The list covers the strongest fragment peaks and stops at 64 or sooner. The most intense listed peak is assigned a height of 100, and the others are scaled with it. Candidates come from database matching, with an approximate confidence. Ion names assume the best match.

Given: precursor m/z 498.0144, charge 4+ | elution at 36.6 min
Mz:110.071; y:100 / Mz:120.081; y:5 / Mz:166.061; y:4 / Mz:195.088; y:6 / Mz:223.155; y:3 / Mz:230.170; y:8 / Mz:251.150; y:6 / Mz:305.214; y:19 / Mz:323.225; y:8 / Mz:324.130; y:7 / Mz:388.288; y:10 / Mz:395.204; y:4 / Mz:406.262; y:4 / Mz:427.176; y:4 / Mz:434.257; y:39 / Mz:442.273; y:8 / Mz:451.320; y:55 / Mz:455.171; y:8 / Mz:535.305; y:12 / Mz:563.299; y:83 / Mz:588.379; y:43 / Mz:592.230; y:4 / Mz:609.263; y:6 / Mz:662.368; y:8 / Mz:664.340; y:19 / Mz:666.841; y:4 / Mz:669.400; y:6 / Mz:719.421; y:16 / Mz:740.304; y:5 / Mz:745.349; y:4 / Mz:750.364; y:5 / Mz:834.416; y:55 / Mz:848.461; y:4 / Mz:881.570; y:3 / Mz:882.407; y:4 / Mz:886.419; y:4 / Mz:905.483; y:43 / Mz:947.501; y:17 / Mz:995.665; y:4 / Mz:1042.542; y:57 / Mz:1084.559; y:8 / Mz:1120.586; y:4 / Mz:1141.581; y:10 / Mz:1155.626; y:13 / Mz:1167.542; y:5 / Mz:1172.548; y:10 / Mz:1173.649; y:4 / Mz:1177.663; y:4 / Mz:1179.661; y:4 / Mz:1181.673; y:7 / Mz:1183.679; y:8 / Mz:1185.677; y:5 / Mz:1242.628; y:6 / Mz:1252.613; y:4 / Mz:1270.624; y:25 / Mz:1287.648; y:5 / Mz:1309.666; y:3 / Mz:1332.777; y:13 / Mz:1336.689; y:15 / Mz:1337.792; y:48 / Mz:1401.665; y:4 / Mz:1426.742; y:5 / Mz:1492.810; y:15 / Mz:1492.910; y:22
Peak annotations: 451.320 [y1] | 588.379 [y2] | 719.421 [y3] | 848.461 [y4] | 905.483 [y5] | 1042.542 [y6] | 1155.626 [y7] | 664.340 [y9++] | 1426.742 [y10] | 434.257 [b1] | 563.299 [b2] | 662.368 [b3] | 834.416 [b5] | 947.501 [b6] | 1084.559 [b7] | 1141.581 [b8] | 1270.624 [b9] | 1401.665 [b10] | 1309.666 [y9-H2O] | 1252.613 [b9-H2O] | 406.262 [a1] | 535.305 [a2] | 1242.628 [a9] | 195.088 [int. HG] | 223.155 [int. LH-CO] | 251.150 [int. LH] | 324.130 [int. HGE] | 455.171 [int. HGEM] | 110.071 [imm. H] | 305.214 [tag ion]
Potential peptides: {"(tmtpro)-EEVGDLHGEMHK(tmtpro)": "99%"}
Modifications: a TMTpro tag on the N-terminus and a TMTpro tag on K12
Chemical formula: C73[13C]14H139N19[15N]4O27S
Theoretical neutral mass: 1988.0283 Da
Mass error: +0.1 ppm
Cleavages seen: 10 of 11

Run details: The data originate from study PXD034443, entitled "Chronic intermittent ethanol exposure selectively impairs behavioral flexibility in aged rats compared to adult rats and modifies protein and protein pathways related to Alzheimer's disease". Source species: Rattus norvegicus. Sample details: material: hippocampus; time: young adult (8 weeks old at start); tmt mix: ethanol gavage and water gavage rats; fraction: 13. Enzyme: trypsin. Instrument = Q Exactive HF.